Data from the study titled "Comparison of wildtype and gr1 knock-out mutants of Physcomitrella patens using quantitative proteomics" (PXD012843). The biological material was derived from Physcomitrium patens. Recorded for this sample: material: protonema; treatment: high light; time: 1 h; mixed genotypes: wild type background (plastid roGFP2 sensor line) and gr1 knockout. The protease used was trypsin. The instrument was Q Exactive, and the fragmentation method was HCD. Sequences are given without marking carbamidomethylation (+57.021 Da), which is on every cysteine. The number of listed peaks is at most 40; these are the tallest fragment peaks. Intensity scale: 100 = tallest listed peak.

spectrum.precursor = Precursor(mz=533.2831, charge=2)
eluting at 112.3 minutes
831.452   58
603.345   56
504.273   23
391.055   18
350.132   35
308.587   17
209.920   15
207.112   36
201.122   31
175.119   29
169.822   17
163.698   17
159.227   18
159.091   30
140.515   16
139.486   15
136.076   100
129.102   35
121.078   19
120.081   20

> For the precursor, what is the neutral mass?
1064.552 Da, obtained as 2 × (m/z − 1.00728).

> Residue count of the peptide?
It has 9 residues.

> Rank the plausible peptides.
YADIVTLDR, almost certain

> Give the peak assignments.
175.119 is y1+, 504.273 is y4+, 603.345 is y5+, 831.452 is y7+, 350.132 is b3+, 207.112 is a2+, 201.122 is VT internal, 136.076 is immonium Y

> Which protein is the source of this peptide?
glycerophosphodiester phosphodiesterase (LOC112274734, A0A2K1L3B1), residues 596 to 604.

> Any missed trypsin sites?
Missed cleavages: none.

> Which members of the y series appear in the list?
y1, y4, y5 and y7.